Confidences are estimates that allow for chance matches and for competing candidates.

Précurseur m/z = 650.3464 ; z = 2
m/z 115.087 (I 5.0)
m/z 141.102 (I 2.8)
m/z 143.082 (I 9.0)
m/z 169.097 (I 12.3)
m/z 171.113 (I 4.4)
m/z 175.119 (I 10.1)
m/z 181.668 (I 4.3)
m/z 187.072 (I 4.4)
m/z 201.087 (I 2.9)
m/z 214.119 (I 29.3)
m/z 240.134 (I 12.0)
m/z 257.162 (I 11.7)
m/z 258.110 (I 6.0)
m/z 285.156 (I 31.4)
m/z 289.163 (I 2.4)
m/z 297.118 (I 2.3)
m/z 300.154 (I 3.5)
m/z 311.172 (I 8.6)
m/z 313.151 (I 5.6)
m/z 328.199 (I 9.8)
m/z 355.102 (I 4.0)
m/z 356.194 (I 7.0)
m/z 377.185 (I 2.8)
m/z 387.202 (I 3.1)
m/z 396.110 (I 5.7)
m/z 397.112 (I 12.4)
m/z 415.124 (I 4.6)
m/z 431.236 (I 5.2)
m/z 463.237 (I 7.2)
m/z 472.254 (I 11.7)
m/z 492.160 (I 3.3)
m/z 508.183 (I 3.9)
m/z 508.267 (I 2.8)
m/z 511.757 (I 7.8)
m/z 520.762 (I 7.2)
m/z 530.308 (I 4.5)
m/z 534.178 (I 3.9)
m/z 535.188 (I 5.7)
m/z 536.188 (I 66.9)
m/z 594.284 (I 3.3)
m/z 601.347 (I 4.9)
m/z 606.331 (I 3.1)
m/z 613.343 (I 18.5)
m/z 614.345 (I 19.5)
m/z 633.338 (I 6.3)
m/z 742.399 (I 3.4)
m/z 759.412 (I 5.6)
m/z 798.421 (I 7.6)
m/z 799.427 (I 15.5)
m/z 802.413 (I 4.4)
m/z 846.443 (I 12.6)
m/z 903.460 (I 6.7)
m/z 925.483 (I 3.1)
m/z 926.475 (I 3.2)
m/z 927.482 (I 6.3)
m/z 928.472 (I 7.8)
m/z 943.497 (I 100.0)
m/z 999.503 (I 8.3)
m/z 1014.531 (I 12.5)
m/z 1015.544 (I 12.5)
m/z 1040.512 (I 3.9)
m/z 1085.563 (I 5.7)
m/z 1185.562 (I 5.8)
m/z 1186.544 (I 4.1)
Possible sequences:
- AAAAAPSGTAVGAGAR at M+1: probable
Molecular formula: C53H91N19O19; Calculated mass: 1297.6739 Da; Share of listed intensity explained: 53%; Observed mass: 1298.678 Da (M+1 peak)
Explained peaks: 115.087 a_2; 141.102 AP-CO internal; 143.082 b_2; 169.097 AP internal; 171.113 AV internal; 175.119 y_1; 214.119 b_3; 240.134 AAP internal; 257.162 a_4; 285.156 b_4; 311.172 AAAP internal; 313.151 APSG internal; 328.199 a_5; 356.194 b_5; 431.236 y_5; 472.254 y_11++; 530.308 y_6; 601.347 y_7; 759.412 y_9; 846.443 y_10; 925.483 b_12; 926.475 y_11-NH3; 927.482 y_11-NH3 M+1; 943.497 y_11; 1014.531 y_12; 1085.563 y_13

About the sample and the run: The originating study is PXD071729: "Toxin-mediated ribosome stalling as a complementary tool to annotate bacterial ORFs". Sample from Mycobacterium tuberculosis H37Rv. Protease used: trypsin. Note that the instrument was Orbitrap Eclipse.